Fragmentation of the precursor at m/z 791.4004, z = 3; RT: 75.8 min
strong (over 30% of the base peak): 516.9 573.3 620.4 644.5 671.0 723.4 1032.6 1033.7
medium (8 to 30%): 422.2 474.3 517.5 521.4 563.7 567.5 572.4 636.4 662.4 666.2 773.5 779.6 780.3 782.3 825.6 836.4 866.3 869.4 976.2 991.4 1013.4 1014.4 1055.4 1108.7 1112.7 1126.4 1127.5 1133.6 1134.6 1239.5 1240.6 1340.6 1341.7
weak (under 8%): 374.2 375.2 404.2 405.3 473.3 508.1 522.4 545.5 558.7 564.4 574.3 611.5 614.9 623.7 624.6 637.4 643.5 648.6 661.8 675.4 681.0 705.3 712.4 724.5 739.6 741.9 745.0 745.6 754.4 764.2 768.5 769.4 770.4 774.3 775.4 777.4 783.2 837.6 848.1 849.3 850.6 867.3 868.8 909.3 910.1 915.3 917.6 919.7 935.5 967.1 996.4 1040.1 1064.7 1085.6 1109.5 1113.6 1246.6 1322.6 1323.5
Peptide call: MNQYETVFILTPVLSDVQM(ox)K (confidence 99%)
Modifications: oxidation on M19; Calculated mass: 2371.1804 Da; Mass error: -0.4 ppm; Backbone bonds with an ion: 13 of 19; Stretches of unproven order: M1-Q3, Y4-E5, T6-V7, Q18-K20
Ion assignments:
m/z 374.2: b_3
m/z 404.2: y_3-H2O
m/z 422.2: y_3
m/z 516.9: y_9(2+)
m/z 521.4: y_4
m/z 567.5: y_10(2+)
m/z 620.4: b_10(2+)
m/z 636.4: y_5
m/z 637.4: y_5 isotope
m/z 666.2: b_5
m/z 671.0: b_11(2+)
m/z 705.3: y_6-H2O
m/z 723.4: y_6
m/z 724.5: y_6 isotope
m/z 825.6: b_14(2+)
m/z 836.4: y_7
m/z 837.6: y_7 isotope
m/z 866.3: b_7
m/z 867.3: b_7 isotope
m/z 869.4: b_15(2+)
m/z 935.5: y_8
m/z 976.2: b_17(2+)
m/z 996.4: b_8-NH3
m/z 1013.4: b_8
m/z 1014.4: b_8 isotope
m/z 1032.6: y_9
m/z 1033.7: y_9 isotope
m/z 1108.7: b_9-H2O
m/z 1126.4: b_9
m/z 1127.5: b_9 isotope
m/z 1133.6: y_10
m/z 1134.6: y_10 isotope
m/z 1239.5: b_10
m/z 1240.6: b_10 isotope
m/z 1246.6: y_11
m/z 1340.6: b_11
m/z 1341.7: b_11 isotope

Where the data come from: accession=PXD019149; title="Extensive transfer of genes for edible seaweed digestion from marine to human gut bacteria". Source species: Bacteroides thetaiotaomicron. Sample conditions: strain: 3731. Protein cleavage by trypsin. Mass spectrometer: LTQ Orbitrap Classic. Fragmentation method: CID. Fragment tolerance: 0.5 m/z.